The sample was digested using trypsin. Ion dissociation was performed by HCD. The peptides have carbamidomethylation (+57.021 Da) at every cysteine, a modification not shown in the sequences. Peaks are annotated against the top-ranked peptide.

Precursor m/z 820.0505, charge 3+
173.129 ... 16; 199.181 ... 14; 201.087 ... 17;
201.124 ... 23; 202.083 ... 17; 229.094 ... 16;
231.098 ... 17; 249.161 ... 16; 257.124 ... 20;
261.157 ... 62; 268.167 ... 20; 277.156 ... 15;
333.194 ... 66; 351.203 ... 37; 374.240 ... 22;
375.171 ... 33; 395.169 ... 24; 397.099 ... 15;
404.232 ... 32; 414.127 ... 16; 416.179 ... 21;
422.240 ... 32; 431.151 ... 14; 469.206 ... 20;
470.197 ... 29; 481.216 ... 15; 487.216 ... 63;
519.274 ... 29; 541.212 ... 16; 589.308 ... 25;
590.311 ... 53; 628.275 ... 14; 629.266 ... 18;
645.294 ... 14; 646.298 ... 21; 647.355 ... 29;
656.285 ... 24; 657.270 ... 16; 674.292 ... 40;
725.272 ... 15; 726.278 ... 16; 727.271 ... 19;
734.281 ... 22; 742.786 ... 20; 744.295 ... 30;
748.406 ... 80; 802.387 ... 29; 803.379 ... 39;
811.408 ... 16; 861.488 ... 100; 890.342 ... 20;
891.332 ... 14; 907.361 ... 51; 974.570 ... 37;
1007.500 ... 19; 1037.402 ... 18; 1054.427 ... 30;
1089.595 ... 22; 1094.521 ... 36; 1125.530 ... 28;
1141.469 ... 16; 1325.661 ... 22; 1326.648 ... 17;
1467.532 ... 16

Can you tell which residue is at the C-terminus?
Lysine, K.

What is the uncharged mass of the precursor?
With 1.00728 as the proton mass, (m/z − 1.00728) × 3 = 2457.130 Da.

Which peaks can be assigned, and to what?
261.16 = y2, 374.24 = y3, 375.17 = internal-ITC, 395.17 = b3, 422.24 = y7-H2O^2+, 431.15 = internal-SNND, 541.21 = b4-NH3, 647.36 = y5, 726.28 = b6-H2O, 727.27 = b6-NH3, 734.28 = b12-NH3^2+, 742.79 = b12^2+, 744.30 = b6, 748.41 = y6, 861.49 = y7, 890.34 = b7-NH3, 907.36 = b7, 974.57 = y8, 1037.40 = b8-NH3, 1054.43 = b8, 1089.60 = y9, 1141.47 = b9, 1467.53 = b12-NH3

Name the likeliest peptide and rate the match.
{"QEHYGEYFSNNDIITCLINK": "high, 99%"}